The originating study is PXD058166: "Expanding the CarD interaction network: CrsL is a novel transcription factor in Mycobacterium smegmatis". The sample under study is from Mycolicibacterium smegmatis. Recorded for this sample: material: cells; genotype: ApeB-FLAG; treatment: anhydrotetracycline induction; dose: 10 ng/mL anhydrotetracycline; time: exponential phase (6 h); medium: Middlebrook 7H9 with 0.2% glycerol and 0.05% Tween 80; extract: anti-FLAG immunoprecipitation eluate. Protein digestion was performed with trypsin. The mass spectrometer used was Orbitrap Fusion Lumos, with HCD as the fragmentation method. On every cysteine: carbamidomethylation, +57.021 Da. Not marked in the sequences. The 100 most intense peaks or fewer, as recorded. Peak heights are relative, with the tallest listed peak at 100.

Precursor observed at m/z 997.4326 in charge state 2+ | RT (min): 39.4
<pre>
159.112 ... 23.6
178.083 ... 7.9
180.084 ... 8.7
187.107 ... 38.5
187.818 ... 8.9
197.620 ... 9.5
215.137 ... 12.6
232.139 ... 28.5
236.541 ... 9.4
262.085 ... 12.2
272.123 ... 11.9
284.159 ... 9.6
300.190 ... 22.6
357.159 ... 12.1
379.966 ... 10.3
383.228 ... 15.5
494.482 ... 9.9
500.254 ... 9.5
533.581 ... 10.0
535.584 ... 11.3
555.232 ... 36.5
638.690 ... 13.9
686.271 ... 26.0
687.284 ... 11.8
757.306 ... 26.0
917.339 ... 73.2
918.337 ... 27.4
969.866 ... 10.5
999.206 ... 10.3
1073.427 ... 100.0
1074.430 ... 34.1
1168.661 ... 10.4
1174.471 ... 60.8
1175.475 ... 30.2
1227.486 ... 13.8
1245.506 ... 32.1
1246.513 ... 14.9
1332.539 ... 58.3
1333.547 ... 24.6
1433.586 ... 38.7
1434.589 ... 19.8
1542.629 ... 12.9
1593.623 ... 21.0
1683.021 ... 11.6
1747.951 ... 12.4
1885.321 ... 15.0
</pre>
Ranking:
1. SVLTCTSATGVCAMCYGR	99%
Modifications: only the fixed ones
Error: -1.0 ppm
Backbone bonds with an ion: 13 of 17
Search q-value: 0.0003
Source protein: DNA-directed RNA polymerase subunit beta' (rpoC, A0QS66)
Residues: 963-980
Neutral mass: 1992.851 Da
Marked peaks: 232.139 = y2; 555.232 = y4; 686.271 = y5; 757.306 = y6; 917.339 = y7; 1073.427 = y9; 1174.471 = y10; 1245.506 = y11; 1332.539 = y12; 1433.586 = y13; 1593.623 = y14; 187.107 = b2; 300.190 = b3; 1227.486 = y11-H2O; 383.228 = b4-H2O; 159.112 = a2; 215.137 = LT internal; 262.085 = TC internal; 918.337 = y7 iso1; 1074.430 = y9 iso1; 1175.475 = y10 iso1; 1246.513 = y11 iso1; 1333.547 = y12 iso1; 1434.589 = y13 iso1